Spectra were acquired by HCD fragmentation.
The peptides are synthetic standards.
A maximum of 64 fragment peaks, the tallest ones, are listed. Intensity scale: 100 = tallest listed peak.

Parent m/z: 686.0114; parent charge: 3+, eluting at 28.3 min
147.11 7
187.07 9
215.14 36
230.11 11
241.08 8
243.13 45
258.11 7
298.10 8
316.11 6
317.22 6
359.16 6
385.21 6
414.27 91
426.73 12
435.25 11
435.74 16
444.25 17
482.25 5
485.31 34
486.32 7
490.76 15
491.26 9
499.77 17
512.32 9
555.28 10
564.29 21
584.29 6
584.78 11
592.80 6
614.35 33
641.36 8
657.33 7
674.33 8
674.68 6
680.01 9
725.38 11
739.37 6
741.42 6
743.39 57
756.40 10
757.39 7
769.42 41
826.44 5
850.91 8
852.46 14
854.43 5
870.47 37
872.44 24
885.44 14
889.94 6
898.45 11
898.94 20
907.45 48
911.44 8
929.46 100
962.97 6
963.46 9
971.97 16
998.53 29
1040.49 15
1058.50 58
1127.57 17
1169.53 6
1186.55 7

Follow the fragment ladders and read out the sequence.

The neutral mass is 2055.012 Da for the 3+ precursor at m/z 686.0114.

The y ladder begins at 19.018 (water plus a proton) and is read from the C-terminus:
y1 147.11: +128.09 = K
y3 317.22: +170.11 = possibly A + V, or G + L/I (order not shown)
y4 414.27: +97.05 = P
y5 485.31: +71.04 = A
y6 614.35: +129.04 = E
y7 743.39: +129.04 = E
y8 872.44: +129.05 = E
y9 929.46: +57.02 = G
y10 1058.50: +129.04 = E
y11 1186.55: +128.05 = Q
The whole peptide (MH+) lies 869.47 above the last y ion, matching an open gap

Start at 1.007 (a proton) and follow the b series from the N-terminus:
b2 243.13: +242.12 = possibly E + L/I, or K + N (order not shown)
b4 512.32: +269.19 = possibly L/I + R (order not shown)
b5 641.36: +129.04 = E
b6 769.42: +128.06 = Q
b7 870.47: +101.05 = T
b8 998.53: +128.06 = Q
b9 1127.57: +129.04 = E

Reading, N- to C-terminus: (242.12 Da)(269.19 Da)EQTQEGEEEAP(170.11 Da)K (unresolved stretches are given as masses).

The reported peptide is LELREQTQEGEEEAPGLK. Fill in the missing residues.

LE accounts for the 242.12 gap (calc. 242.127).
LR accounts for the 269.19 gap (calc. 269.185).
GL accounts for the 170.11 gap (calc. 170.106).
Peptide mass: 2055.012 Da (calculated).

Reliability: almost certain, 99%
Identified fragments: y1 = 147.11, int. EG = 187.07, a2 = 215.14, int. QT = 230.11, b2 = 243.13, int. EQ = 258.11, int. EGE-H2O = 298.10, int. EGE = 316.11, y3 = 317.22, int. EQT = 359.16, b6++ = 385.21, y4 = 414.27, b7-H2O++ = 426.73, b7++ = 435.74, y5 = 485.31, b8-H2O++ = 490.76, b8-NH3++ = 491.26, b8++ = 499.77, b4 = 512.32, b9-H2O++ = 555.28, b9++ = 564.29, b10-NH3++ = 584.29, y11-H2O++ = 584.78, b10++ = 592.80, y6 = 614.35, b5 = 641.36, p-H2O+++ = 680.01, y7-H2O = 725.38, a6 = 741.42, y7 = 743.39, b6 = 769.42, y15++ = 850.91, b7-H2O = 852.46, y8-H2O = 854.43, b7 = 870.47, y8 = 872.44, y16-H2O++ = 898.45, y16-NH3++ = 898.94, y16++ = 907.45, y9-H2O = 911.44, y9 = 929.46, y17-H2O++ = 962.97, y17-NH3++ = 963.46, y17++ = 971.97, b8 = 998.53, y10-H2O = 1040.49, y10 = 1058.50, b9 = 1127.57, y11-NH3 = 1169.53, y11 = 1186.55